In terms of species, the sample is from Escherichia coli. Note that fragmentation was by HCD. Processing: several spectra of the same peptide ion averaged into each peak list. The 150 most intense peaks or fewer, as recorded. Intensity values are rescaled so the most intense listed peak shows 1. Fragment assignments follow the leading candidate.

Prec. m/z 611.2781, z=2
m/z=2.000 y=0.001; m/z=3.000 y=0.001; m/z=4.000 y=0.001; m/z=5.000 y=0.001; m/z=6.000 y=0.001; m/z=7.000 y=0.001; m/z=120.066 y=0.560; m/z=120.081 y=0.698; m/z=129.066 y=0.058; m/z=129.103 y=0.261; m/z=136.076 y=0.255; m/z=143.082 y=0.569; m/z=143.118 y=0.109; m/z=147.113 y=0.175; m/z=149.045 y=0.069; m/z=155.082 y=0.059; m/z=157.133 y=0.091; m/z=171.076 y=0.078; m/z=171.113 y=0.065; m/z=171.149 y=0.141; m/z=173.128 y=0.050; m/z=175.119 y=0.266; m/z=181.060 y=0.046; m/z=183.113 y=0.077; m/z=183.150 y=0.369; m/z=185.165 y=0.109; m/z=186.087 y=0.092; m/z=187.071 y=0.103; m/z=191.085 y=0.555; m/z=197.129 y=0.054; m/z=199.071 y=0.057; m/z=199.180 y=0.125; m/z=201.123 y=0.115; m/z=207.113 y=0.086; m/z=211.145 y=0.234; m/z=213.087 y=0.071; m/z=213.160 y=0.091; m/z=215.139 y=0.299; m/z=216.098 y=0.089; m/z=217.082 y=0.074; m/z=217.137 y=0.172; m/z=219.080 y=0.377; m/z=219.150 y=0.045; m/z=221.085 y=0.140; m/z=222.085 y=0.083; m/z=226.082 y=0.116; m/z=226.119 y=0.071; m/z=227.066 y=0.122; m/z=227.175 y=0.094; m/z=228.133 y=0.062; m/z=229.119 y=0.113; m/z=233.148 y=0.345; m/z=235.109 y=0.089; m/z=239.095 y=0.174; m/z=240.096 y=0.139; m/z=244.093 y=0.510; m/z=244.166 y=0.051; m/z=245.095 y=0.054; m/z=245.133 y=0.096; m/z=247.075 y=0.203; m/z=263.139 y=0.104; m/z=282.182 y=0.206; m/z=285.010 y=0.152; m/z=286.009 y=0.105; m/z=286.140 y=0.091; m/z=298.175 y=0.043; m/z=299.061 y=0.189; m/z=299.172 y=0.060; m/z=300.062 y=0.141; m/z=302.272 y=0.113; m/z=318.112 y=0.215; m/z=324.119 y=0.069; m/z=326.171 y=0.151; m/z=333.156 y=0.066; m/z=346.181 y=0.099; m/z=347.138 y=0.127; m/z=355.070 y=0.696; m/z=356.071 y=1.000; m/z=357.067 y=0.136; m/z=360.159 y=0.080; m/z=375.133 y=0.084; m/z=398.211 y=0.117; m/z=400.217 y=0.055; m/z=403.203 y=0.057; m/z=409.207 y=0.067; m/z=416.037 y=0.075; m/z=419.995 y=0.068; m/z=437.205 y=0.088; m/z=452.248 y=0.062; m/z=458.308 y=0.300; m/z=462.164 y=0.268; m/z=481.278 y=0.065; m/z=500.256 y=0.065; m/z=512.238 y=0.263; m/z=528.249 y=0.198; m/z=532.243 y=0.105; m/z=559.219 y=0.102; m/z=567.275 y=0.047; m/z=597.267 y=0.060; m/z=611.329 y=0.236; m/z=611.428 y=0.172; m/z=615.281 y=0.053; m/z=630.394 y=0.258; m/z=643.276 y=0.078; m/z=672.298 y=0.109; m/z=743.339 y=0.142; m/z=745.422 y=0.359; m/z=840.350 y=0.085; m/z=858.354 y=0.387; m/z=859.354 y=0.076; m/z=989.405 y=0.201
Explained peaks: 120.066 = y1; 191.085 = a2; 215.139 = y2-H2O; 219.080 = b2; 233.148 = y2; 282.182 = internal PIA; 318.112 = internal ADM; 326.171 = internal DPI; 346.181 = y3-H2O; 347.138 = b3; 360.159 = internal DML; 375.133 = internal MQD; 462.164 = b4; 528.249 = internal PIADM; 532.243 = y5-H2O; 559.219 = b5; 672.298 = b6; 743.339 = b7; 840.350 = b8-H2O; 858.354 = b8; 859.354 = b8+i; 989.405 = b9
Match: SMQDPIADMLT [secure, 99%]
Modifications: none | Chemical formula: C50H84N12O19S2 | Theoretical neutral mass: 1220.5417 Da | Cleavages seen: 9 of 10 | Species: Escherichia coli